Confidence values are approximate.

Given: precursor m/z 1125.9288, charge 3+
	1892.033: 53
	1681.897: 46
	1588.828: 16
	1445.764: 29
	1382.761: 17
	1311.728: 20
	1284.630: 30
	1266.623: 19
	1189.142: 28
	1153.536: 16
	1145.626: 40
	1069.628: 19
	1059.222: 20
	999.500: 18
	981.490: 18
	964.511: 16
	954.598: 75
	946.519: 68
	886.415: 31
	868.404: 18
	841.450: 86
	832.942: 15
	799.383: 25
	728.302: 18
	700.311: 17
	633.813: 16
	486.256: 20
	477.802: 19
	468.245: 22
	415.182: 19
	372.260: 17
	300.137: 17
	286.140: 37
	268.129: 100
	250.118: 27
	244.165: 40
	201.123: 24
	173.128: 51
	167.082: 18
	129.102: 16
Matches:
1. TVPSTPTTDVSPSTIPLPMAANQDPLASTLKPK (90%)
Theoretical neutral mass: 3374.7643 Da
Species: Phaffia rhodozyma
Residues the ladder does not order: T1-V2, P3-T5, P6-V10, P12-I15, P16-L17, P18-A20, N22-Q23, P25-L30, P32-K33
Peaks accounted for: 129.102 is y1-H2O; 173.128 is a2; 201.123 is b2; 244.165 is y2; 268.129 is int. PST-H2O; 286.140 is int. PST; 300.137 is int. PMA; 372.260 is y3; 415.182 is int. PTTD; 468.245 is b5-H2O; 477.802 is y9²⁺; 486.256 is b5; 832.942 is y16-NH3²⁺; 841.450 is y16²⁺; 946.519 is y18²⁺; 954.598 is y9; 981.490 is b10-H2O; 999.500 is b10; 1059.222 is y31³⁺; 1069.628 is y10; 1145.626 is y22²⁺; 1189.142 is y23²⁺; 1311.728 is y12; 1382.761 is y13; 1445.764 is y28²⁺; 1681.897 is y16; 1892.033 is y18

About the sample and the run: The origin of the sample is Phaffia rhodozyma. Sample details: strain: CBS 6938; genotype: wild type; material: cells; time: 12 h culture; extract: K-ε-GG ubiquitin remnant peptide enrichment. Protease: trypsin. Peptides were fragmented with HCD and the spectra were recorded on Q Exactive HF-X.